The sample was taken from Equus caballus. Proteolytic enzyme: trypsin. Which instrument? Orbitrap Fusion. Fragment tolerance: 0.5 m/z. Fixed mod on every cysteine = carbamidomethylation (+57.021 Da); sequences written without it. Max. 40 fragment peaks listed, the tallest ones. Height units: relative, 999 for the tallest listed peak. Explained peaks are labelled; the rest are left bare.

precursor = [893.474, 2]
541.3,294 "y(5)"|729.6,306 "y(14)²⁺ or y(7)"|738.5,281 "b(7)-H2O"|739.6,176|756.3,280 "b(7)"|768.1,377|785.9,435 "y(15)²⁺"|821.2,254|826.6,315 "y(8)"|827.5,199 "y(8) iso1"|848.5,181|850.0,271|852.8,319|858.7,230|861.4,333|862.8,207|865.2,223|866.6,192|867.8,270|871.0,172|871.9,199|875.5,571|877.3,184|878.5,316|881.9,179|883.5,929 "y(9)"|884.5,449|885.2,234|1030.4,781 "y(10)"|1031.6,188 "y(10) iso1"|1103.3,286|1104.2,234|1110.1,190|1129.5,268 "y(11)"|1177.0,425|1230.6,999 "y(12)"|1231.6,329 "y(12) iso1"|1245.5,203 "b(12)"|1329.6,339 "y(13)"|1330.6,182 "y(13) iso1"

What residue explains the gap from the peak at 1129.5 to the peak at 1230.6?
The spacing comes out at 101.1. That corresponds to threonine (T), residue mass 101.0.

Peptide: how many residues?
Its length is 17 residues.

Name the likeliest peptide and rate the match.
TNIQVTVM[Oxidation]GPTSPSPIK
Certainty: almost certain, 99%